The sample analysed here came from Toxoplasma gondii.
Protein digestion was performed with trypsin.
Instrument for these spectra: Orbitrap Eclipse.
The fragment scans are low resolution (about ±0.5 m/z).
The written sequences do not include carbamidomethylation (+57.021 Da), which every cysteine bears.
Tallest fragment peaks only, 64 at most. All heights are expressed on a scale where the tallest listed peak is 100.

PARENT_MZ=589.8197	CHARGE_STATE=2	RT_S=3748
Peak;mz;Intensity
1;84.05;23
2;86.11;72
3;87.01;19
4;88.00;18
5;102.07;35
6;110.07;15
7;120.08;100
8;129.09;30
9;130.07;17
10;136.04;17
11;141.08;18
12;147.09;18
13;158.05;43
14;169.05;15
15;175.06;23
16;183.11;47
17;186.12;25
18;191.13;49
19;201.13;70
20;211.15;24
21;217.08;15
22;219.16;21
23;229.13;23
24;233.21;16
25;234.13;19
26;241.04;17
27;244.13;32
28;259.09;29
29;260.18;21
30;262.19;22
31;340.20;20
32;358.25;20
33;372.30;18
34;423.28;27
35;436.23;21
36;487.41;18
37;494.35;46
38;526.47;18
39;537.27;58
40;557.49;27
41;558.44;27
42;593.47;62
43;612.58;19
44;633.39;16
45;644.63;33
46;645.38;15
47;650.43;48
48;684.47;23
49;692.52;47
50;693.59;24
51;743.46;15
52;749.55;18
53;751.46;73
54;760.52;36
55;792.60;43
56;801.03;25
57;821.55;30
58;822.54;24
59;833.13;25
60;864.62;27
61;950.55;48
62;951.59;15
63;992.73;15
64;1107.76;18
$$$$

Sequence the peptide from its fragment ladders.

The precursor at m/z 589.8197, charge 2+, has a neutral mass of 1177.625 Da.

y ladder (C-terminus first), start = water + proton (19.018):
y1 147.09: +128.07 = K/Q
y3 423.28: +276.19 = a gap that may be E + F, or E + M(+15.99), or L/I + Y (this step gives no order)
y4 494.35: +71.07 = A
y5 593.47: +99.12 = V
y6 692.52: +99.05 = V
y7 821.55: +129.03 = E
y8 950.55: +129.00 = E
Interval from the last y ion to the full peptide (MH+): 228.08 = a gap that may be D + L/I, or E + V, or M + P, or N + N (this step gives no order)

b ladder as read from the N-terminus, with a proton (1.007) as the base:
b2 229.13: +228.12 = a gap that may be D + L/I, or E + V, or M + P, or N + N (this step gives no order)
b3 358.25: +129.12 = E

What the steps support is {228.12}EEVVA{276.19}(K/Q); they leave the rest open.

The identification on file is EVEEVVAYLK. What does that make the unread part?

EV accounts for the 228.12 gap (calc. 228.111).
YL accounts for the 276.19 gap (calc. 276.147).
The whole peptide comes to 1177.623 Da, against 1177.625 measured.

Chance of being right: 0.99
What each peak is:
y1	147.09
y3	423.28
y4	494.35
y5	593.47
y6	692.52
y7	821.55
y8	950.55
b2	229.13
b3	358.25
y1-H2O	129.09
b2-H2O	211.15
b3-H2O	340.20
a1	102.07
a2	201.13
imm(L/I)	86.11
imm(Y)	136.04
y6 iso1	693.59
y8 iso1	951.59